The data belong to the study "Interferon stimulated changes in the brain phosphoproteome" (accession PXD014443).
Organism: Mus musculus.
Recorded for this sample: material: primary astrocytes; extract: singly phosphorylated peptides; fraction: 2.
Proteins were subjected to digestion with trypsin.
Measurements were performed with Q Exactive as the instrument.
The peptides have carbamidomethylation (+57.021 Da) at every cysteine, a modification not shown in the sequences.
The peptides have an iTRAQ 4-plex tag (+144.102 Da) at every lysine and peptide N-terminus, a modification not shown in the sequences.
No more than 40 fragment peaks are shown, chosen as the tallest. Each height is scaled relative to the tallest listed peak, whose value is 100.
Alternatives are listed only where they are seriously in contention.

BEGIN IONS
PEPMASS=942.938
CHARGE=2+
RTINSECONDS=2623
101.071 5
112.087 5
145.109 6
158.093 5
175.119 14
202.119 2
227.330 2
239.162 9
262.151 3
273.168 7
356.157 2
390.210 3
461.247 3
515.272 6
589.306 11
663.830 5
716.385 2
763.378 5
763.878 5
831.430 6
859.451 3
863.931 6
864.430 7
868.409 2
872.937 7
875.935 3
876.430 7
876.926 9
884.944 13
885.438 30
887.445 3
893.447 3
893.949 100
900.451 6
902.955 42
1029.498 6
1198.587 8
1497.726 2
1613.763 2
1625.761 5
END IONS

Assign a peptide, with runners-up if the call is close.
QNQSRES[+79.9663]LEQAQSR
Est. probability: 98%

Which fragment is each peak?
101.071 [immonium Q]; 112.087 [immonium R-17]; 145.109 [cleaved tag]; 158.093 [y1-17]; 175.119 [y1]; 262.151 [y2]; 273.168 [b1]; 390.210 [y3]; 461.247 [y4]; 515.272 [b3]; 589.306 [y5]; 663.830 [b10-98^2]; 763.378 [b12-98^2]; 763.878 [b12-98^2 iso1]; 831.430 [y7]; 859.451 [a6]; 887.445 [b6]; 893.949 [parent-98^2]; 900.451 [y8-98]; 1029.498 [y9-98]; 1198.587 [b9-98]

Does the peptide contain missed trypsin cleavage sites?
1, namely after R5.